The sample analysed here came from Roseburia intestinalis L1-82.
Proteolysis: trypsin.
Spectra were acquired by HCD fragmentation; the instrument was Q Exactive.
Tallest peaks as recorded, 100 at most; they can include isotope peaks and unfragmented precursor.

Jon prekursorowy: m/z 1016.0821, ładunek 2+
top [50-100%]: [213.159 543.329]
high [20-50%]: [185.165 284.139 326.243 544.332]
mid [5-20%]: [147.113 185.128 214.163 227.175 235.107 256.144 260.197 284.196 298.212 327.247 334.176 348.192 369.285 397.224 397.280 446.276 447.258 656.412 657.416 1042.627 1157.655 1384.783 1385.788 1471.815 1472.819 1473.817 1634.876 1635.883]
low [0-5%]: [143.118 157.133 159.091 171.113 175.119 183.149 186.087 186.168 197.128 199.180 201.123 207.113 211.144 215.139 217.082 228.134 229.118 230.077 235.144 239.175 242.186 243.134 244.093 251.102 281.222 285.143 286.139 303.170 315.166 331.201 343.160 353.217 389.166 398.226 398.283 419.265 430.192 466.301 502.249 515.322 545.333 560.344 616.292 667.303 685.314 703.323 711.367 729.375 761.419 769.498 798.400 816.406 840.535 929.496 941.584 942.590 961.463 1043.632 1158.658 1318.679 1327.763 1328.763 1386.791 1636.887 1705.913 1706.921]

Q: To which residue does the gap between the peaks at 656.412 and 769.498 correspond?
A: Spacing 113.086 -> leucine or isoleucine (L/I), residue mass 113.084.

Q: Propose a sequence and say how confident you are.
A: VILAYSGGLDTTAIIPWLK, 0.99

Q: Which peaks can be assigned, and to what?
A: 147.11 y1, 260.20 y2, 446.28 y3, 543.33 y4, 656.41 y5, 769.50 y6, 840.54 y7, 941.58 y8, 1042.63 y9, 1157.66 y10, 1327.76 y12, 1384.78 y13, 1471.82 y14, 1634.88 y15, 1705.91 y16, 213.16 b2, 326.24 b3, 397.28 b4, 560.34 b5, 761.42 b8, 242.19 y2-18, 185.17 a2, 369.29 a4, 143.12 internal-GL-28, 157.13 internal-LA-28, 171.11 internal-GL, 183.15 internal-IP-28, 185.13 internal-LA, 199.18 internal-IL-28, 201.12 internal-LD-28, 207.11 internal-AY-28, 211.14 internal-IP, 217.08 internal-DT, 227.18 internal-IL, 228.13 internal-GGL, 229.12 internal-LD, 235.11 internal-AY, 251.10 internal-YS, 256.14 internal-PW-28, 284.14 internal-PW, 286.14 internal-GLD, 298.21 internal-ILA, 315.17 internal-SGGL, 343.16 internal-GGLD, 348.19 internal-LAY, 389.17 internal-DTTA, 397.22 internal-IPW, 159.09 immonium W, 186.17 a2 isotope, 214.16 b2 isotope, 285.14 internal-PW isotope, 327.25 b3 isotope, 398.23 internal-IPW isotope, 398.28 b4 isotope, 544.33 y4 isotope, 545.33 y4 2nd isotope, 657.42 y5 isotope, 942.59 y8 isotope, 1043.63 y9 isotope, 1158.66 y10 isotope, 1328.76 y12 isotope, 1385.79 y13 isotope, 1386.79 y13 2nd isotope, 1472.82 y14 isotope, 1473.82 y14 2nd isotope, 1635.88 y15 isotope, 1636.89 y15 2nd isotope, 1706.92 y16 isotope

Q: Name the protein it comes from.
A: Argininosuccinate synthase (argG, C7GEI5), residues 5 to 23.